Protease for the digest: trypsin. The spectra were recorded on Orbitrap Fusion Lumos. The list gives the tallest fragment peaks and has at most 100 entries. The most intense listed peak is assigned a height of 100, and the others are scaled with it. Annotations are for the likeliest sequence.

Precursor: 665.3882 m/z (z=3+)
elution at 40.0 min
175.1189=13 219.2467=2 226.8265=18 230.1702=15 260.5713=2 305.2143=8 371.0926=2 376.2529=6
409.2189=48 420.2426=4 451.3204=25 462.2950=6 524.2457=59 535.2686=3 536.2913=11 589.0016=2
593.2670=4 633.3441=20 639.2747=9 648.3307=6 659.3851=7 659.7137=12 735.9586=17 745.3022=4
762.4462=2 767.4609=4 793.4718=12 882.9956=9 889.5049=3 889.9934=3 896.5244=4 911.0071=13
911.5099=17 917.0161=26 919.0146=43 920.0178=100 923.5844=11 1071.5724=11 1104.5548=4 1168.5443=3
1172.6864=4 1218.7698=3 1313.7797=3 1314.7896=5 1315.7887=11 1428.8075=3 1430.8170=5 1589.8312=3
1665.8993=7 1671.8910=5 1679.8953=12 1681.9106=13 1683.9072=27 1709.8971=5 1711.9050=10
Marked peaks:
175.1189 → y1 +R
409.2189 → y3 +SF
524.2457 → y4 +D
639.2747 → y5 +N[+0.9840]
1071.5724 → y6 +K[+304.2071]
536.2913 → y6 2+
376.2529 → b1 +[+304.2071]-A
923.5844 → b3 +K[+304.2071]D
462.2950 → b3 2+
735.9586 → b5 2+ +K[+304.2071]N[+0.9840]
793.4718 → b6 2+ +D
659.3851 → precursor-H2O 3+
659.7137 → precursor-NH3 3+
305.2143 → intact tag
Rank 1: [+304.2071]-AK[+304.2071]DK[+304.2071]N[+0.9840]DSFR
Conf.: confident
Precursor error: +0.7 ppm
Observed mass: 1993.143 Da
Order taken from the database: K2-D3, S7-F8